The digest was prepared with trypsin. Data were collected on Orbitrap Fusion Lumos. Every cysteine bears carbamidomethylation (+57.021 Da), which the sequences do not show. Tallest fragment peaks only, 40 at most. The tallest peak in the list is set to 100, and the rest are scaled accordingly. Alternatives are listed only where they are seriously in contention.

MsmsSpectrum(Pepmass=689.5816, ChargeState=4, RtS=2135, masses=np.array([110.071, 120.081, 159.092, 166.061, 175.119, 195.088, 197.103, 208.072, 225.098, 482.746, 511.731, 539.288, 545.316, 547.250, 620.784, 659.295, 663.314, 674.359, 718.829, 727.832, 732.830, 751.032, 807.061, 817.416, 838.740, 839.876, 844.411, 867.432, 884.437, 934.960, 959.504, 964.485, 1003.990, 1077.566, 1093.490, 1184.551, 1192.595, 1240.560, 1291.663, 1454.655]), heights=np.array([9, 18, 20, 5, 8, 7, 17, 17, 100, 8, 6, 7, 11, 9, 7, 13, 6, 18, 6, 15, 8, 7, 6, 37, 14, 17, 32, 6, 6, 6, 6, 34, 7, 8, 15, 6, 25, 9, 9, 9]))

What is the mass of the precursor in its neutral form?
2754.297 Da. Working: subtract the proton mass 1.00728 from the m/z, then multiply by 4.

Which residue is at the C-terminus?
Arginine, written R.

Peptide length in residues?
Its length is 24 residues.

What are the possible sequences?
* SHPLDAEHTSNGAFVDLFE(+14.02)ENQKR [0.85]
* none of these [0.15]

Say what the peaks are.
110.071,H immonium
120.081,F immonium
175.119,y1
197.103,a2
225.098,b2
482.746,y7++
539.288,y8++
545.316,y4
659.295,b13++
663.314,internal-PLDAEH
674.359,y5
732.830,b14++
817.416,y6
839.876,b16++
844.411,y22+++
884.437,y15++
934.960,y16++
964.485,y7
1077.566,y8
1192.595,y9
1291.663,y10

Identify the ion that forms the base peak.
m/z 225.098 = b2; the first 2 residues (SH), charge 1+.